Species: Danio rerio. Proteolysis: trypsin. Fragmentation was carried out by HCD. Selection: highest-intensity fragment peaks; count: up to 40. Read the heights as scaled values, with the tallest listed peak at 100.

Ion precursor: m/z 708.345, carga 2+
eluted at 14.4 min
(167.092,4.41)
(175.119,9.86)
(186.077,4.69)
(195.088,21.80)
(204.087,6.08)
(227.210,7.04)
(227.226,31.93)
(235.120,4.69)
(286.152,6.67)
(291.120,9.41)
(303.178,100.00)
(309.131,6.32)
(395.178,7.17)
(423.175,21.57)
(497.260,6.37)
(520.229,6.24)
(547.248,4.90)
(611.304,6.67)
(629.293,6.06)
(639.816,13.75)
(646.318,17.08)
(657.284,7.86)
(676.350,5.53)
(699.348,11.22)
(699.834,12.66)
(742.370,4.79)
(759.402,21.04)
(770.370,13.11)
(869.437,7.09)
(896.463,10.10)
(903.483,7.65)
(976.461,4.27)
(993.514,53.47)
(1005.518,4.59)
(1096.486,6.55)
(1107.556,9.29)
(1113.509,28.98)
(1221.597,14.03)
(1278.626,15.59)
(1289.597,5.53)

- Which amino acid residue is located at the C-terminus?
  That is arginine (R).

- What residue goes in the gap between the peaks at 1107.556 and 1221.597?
  Taking the difference yields 114.041, in agreement with asparagine (N), residue mass 114.043.

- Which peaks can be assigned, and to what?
  167.092 → a2
175.119 → y1
195.088 → b2
235.120 → internal PH
286.152 → y2-NH3
291.120 → b3-H2O
303.178 → y2
309.131 → b3
395.178 → a4
423.175 → b4
497.260 → y8++
520.229 → b5
547.248 → y4
611.304 → y10++
629.293 → y5-NH3
639.816 → y11++
646.318 → y5
657.284 → b6
699.834 → precursor-NH3++
742.370 → y6-NH3
759.402 → y6
770.370 → b7
869.437 → b8
896.463 → y7
993.514 → y8
1096.486 → b10-NH3
1107.556 → y9
1113.509 → b10
1221.597 → y10
1278.626 → y11

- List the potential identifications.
  HGNNPHLVEDQR (99%)

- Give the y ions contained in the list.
  y1, y2, y4, y5, y6, y7, y8, y9, y10 and y11.